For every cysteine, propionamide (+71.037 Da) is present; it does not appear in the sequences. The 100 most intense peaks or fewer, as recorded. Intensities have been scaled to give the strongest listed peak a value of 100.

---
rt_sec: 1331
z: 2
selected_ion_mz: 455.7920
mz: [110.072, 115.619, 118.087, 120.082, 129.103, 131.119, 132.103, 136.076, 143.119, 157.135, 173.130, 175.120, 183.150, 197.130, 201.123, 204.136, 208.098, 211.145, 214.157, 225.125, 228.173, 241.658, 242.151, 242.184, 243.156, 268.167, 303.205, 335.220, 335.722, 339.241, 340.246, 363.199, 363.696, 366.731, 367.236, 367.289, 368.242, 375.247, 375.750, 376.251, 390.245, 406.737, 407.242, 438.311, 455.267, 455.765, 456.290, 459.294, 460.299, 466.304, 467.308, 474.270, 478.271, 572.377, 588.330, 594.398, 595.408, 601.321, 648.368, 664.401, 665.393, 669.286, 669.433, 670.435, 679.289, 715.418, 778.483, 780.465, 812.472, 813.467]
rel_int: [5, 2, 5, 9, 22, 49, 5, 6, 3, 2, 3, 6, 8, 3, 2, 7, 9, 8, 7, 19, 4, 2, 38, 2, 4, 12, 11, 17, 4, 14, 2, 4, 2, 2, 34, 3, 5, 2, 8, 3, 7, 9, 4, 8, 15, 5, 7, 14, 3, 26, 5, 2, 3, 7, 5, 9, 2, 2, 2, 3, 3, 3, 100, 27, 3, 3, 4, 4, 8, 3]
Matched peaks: 204.136 [y2]; 303.205 [y3]; 459.294 [y5]; 572.377 [y6]; 669.433 [y7]; 335.220 [y7 2+]; 242.151 [b2]; 780.465 [y8-NH3]; 225.125 [b2-NH3]; 214.157 [a2]; 183.150 [PL-CO internal]; 211.145 [PL internal]; 228.173 [VK internal]; 268.167 [PLG internal]; 367.236 [PLGV internal]; 466.304 [PLGVV internal]; 594.398 [PLGVVK internal]; 243.156 [b2 M+1]; 335.722 [y7 2+ M+1]; 368.242 [PLGV internal M+1]; 460.299 [y5 M+1]; 467.308 [PLGVV internal M+1]; 670.435 [y7 M+1]
Plausible peptides: {"LQPLGVVKG": "99%"}
Modified residues: none | Monoisotopic mass: 909.5648 Da | Mass error: +5.2 ppm | Matched intensity: 58% | Neutral mass: 909.569 Da | Residues whose order the peaks leave open: L1-Q2, G5-V6, K8-G9

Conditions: The sample under study is from Desulfofundulus sp. TPOSR. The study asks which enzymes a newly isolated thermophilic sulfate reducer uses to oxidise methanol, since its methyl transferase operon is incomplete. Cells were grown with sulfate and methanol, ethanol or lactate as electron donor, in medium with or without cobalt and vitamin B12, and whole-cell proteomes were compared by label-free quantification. Proteins were cut into peptides with trypsin. The instrument in this experiment was Orbitrap Exploris 480; ions were fragmented by HCD.